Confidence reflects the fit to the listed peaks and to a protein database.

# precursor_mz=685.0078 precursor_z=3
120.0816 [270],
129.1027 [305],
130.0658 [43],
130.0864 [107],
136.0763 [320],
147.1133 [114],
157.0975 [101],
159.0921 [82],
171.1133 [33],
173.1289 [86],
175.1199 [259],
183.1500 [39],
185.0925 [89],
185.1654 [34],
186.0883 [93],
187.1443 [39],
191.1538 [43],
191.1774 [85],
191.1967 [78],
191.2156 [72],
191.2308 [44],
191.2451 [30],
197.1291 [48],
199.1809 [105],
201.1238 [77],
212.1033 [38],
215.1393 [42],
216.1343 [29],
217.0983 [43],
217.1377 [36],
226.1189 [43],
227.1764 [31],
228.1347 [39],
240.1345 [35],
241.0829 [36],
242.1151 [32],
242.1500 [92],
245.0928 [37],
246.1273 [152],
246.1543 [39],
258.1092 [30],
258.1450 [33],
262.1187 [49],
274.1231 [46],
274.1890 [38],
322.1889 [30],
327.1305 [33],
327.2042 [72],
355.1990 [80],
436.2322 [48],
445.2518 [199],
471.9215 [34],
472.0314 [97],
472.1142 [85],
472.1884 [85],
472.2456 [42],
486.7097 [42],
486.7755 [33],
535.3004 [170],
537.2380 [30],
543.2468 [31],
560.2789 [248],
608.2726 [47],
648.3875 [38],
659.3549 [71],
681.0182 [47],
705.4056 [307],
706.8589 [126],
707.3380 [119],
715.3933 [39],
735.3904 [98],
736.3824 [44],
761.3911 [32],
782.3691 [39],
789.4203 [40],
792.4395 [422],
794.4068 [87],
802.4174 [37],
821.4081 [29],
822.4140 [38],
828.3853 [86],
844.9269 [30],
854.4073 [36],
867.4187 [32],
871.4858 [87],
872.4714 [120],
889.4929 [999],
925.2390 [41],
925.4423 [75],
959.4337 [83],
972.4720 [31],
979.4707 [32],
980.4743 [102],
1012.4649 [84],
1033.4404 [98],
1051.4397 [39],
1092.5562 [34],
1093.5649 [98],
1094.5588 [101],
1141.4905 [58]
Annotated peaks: y1 +R (175.1199) | y2 +F (322.1889) | y3 +N (436.2322) | y4 +V (535.3004) | y5 +I (648.3875) | y6 +G (705.4056) | y7 +S (792.4395) | y8 +P (889.4929) | y8++ (445.2518) | b2 +SK (216.1343) | b9 (1051.4397) | y8-H2O (871.4858) | y8-NH3 (872.4714) | b5-NH3 (543.2468) | int(SGI-H2O) (240.1345) | int(PSG) (242.1151) | int(SGI) (258.1450) | int(IVN) (327.2042) | int(LPSG) (355.1990) | imm(F) (120.0816)
Best candidate: SKENTM[Oxidation]QESLPSGIVNFR
Conf.: high
Chemical formula: C86H141N25O31S
Calculated mass: 2051.9946 Da
Cleavages seen: 10 of 17
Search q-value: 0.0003
Taxon: Homo sapiens
Observed mass: 2052.002 Da
Residues the ladder does not order: S1-K2, E3-S9

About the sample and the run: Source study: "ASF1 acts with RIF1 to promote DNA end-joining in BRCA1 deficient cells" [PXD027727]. The sample was obtained from Homo sapiens. Recorded for this sample: strain: HEK293T; material: cells; genotype: SFB tag knock-in at endogenous RIF1 N-terminus; treatment: bait: SFB-RIF1; extract: chromatin fraction, tandem affinity purification. Proteins were digested with trypsin. Acquisition details: instrument Q Exactive HF, fragmentation HCD.